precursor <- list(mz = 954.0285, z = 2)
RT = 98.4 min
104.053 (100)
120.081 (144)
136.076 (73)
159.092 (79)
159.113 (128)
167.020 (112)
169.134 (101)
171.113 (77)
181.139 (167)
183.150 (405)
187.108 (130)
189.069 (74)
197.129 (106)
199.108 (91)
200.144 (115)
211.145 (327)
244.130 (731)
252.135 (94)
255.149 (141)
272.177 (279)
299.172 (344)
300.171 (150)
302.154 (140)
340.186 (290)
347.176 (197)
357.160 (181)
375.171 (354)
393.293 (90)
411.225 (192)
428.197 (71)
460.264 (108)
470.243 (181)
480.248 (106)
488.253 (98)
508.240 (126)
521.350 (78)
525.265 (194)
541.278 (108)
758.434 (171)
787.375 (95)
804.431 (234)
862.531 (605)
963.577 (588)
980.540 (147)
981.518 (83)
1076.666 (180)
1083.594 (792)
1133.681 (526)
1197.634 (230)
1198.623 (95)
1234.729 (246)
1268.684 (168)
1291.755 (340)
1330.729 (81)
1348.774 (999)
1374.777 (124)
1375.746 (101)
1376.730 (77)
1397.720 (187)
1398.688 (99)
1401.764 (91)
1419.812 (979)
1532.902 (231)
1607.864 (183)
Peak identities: 181.14 y1 +R(+6.02), 393.29 y3 +VI, 521.35 y4 +Q, 862.53 y7 +PML, 963.58 y8 +T, 1076.67 y9 +I, 1133.68 y10 +G, 1234.73 y11 +T, 1291.76 y12 +G, 1348.77 y13 +G, 1419.81 y14 +A, 1532.90 y15 +I, 187.11 b2 +SV, 244.13 b3 +G, 375.17 b4 +M, 488.25 b5 +I, 758.43 y15-NH3^2+, 357.16 b4-H2O, 470.24 b5-H2O, 541.28 b6-H2O, 159.11 a2, 347.18 a4, 171.11 int. GI, 189.07 int. GM, 199.11 int. TP, 299.17 int. IAGG, 302.15 int. GMI, 104.05 M immonium
Call: SVGMIAGGTGITPMLQVIR(+6.02) - secure, 99%
Chemical formula: C76[13C]6H145N23O24S2 | Calculated monoisotopic mass: 1906.0476 Da | Share of listed intensity explained: 58% | Source protein: NADH-cytochrome b5 reductase 3 (CYB5R3, P00387) | Residues: 174-192 | Protein's organism: Homo sapiens

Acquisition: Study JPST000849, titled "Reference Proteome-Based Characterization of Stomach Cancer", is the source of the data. Sample species: Homo sapiens. Sample conditions: strain: SNU-1; material: cells; health: stomach cancer; fraction: fraction 7. Protein cleavage by trypsin. Fragmentation by HCD; spectra measured on Q Exactive.